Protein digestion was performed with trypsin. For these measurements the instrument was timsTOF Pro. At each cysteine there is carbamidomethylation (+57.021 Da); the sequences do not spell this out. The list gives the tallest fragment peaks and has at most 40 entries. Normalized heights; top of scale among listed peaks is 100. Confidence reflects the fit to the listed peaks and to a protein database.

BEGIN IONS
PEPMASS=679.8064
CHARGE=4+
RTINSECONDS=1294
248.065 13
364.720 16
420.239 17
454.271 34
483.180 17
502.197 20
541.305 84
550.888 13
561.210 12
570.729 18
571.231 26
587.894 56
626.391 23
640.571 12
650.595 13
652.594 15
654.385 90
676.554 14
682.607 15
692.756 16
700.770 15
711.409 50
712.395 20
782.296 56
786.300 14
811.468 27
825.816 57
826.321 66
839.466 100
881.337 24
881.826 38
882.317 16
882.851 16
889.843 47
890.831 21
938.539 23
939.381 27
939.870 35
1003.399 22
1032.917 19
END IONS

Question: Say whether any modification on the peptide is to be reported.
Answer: No modifications to list.

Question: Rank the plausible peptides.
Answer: RPISSIGQVQSYMEHHCNNSTDR
Match confidence: confident, 99%

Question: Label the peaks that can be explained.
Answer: 839.466 = b8; 654.385 = b6; 541.305 = b5; 826.321 = y13^2 iso1; 825.816 = y13^2; 782.296 = y12^2; 711.409 = b7; 889.843 = y14^2; 454.271 = b4; 811.468 = a8; 939.381 = y15^2; 881.337 = y14-NH3^2; 626.391 = a6; 938.539 = b9; 1003.399 = y8; 502.197 = y8^2; 570.729 = y9^2; 420.239 = b8^2; 700.770 = y11^2; 550.888 = y13^3; 561.210 = YMEH internal

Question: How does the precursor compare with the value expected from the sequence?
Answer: The calculated value is m/z 679.8133, and the resulting error is -10.2 ppm.

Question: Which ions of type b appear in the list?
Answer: b4, b5, b6, b7, b8 and b9.